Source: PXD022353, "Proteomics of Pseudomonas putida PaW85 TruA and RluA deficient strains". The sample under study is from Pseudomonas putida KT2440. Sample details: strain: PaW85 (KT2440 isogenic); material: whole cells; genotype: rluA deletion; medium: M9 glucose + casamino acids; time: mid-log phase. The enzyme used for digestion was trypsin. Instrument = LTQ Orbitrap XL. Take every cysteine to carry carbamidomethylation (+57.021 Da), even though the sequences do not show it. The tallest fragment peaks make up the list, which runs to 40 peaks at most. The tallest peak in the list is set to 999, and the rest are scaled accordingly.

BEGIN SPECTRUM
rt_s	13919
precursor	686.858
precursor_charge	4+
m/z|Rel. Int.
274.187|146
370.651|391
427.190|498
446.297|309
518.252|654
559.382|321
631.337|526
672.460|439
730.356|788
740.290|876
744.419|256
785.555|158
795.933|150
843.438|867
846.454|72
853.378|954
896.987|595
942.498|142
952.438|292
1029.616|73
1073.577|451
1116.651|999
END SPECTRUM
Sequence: RHDSDELVTTFELKTEVLLDEVR
Estimated probability: 0.90
Elemental formula: C119H194N32O42
Intensity explained: 59%
Backbone bonds with an ion: 10 of 22
Source protein: Aconitate hydratase B (acnB, Q88KF1)
Protein positions: 318-340
Taxon: Pseudomonas putida
Precursor neutral mass: 2743.403 Da
Residues whose order the peaks leave open: R1-E6, F11-K14, T15-V17, D20-E21, V22-R23
Fragment matches:
y2 274.19
b6²⁺ 370.65
b7²⁺ 427.19
y4 518.25
y5 631.34
b6 740.29
y6 744.42
y13²⁺ 795.93
y14²⁺ 846.45
b7 853.38
y15²⁺ 896.99
b8 952.44
y9 1073.58